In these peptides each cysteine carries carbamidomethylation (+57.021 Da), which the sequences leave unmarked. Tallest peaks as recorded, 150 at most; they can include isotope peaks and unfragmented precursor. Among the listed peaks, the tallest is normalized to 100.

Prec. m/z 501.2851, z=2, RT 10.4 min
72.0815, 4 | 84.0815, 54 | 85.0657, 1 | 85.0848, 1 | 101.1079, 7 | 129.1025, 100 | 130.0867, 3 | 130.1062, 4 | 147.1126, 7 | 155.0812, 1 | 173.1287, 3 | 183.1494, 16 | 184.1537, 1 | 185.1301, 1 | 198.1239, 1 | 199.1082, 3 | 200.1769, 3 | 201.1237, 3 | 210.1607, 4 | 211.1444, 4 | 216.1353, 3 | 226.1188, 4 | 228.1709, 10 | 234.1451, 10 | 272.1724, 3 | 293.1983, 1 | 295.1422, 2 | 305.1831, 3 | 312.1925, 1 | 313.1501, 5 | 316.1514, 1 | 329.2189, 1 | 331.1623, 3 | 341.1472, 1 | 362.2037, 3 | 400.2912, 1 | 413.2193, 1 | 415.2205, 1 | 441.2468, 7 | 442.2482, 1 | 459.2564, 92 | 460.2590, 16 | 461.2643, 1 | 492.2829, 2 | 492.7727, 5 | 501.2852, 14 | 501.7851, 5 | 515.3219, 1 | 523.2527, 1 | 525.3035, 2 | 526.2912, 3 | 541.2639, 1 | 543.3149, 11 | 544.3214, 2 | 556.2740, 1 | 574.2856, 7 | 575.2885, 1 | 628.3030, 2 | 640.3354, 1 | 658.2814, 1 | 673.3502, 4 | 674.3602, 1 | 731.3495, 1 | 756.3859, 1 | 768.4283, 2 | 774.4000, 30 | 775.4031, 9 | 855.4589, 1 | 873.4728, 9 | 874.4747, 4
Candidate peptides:
1) KVTVDPGASK | 99%
Molecular formula: C43H76N12O15
Intensity explained: 92%
Bonds covered: 9 of 9
From protein: Electron transfer flavoprotein subunit beta (fixA, Q0RDG6)
Position in protein: 146-155
Protein's organism: Frankia alni
Order taken from the database: none
What each peak is:
147.1126,y1
234.1451,y2
305.1831,y3
362.2037,y4
459.2564,y5
574.2856,y6
673.3502,y7
774.4000,y8
873.4728,y9
228.1709,b2
329.2189,b3
543.3149,b5
768.4283,b8
855.4589,b9
129.1025,y1-H2O
130.0867,y1-NH3
216.1353,y2-H2O
441.2468,y5-H2O
556.2740,y6-H2O
756.3859,y8-H2O
210.1607,b2-H2O
211.1444,b2-NH3
312.1925,b3-NH3
525.3035,b5-H2O
526.2912,b5-NH3
101.1079,a1
200.1769,a2
515.3219,a5
492.2829,precursor-H2O++
492.7727,precursor-NH3++
501.2852,precursor++
155.0812,int(PG)
173.1287,int(VT-CO)
201.1237,int(VT)
226.1188,int(PGA)
313.1501,int(PGAS)
316.1514,int(TVD)
341.1472,int(DPGA)
415.2205,int(VTVD)
72.0815,immonium V
84.0815,immonium K-NH3
85.0848,immonium K-NH3 iso1
130.1062,y1-H2O iso1
442.2482,y5-H2O iso1
460.2590,y5 iso1
461.2643,y5 iso2
501.7851,precursor++ iso1
544.3214,b5 iso1
575.2885,y6 iso1
775.4031,y8 iso1
874.4747,y9 iso1

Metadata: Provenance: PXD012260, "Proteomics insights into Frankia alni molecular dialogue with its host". Sample species: Frankia alni ACN14a. Recorded for this sample: strain: ACN14a. Peptides were generated by digestion with trypsin. The measurements were made on Q Exactive.